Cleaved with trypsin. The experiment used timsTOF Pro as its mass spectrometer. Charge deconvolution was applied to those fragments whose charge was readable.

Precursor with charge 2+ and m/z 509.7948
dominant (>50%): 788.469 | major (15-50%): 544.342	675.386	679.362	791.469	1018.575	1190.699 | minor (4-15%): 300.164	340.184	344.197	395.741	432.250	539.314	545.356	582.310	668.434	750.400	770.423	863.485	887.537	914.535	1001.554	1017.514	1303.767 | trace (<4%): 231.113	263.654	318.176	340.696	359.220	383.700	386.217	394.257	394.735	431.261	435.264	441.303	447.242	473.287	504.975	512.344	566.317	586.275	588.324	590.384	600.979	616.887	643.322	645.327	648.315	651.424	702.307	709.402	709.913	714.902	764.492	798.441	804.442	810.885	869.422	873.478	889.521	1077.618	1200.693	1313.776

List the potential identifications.
MVIMLIGNK (0.99)

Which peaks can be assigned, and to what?
231.113 [b2], 300.164 [y3-H2O], 318.176 [y3], 344.197 [b3], 394.735 [y7++], 431.261 [y4], 544.342 [y5], 588.324 [b5], 675.386 [y6], 788.469 [y7], 887.537 [y8], 1018.575 [precursor]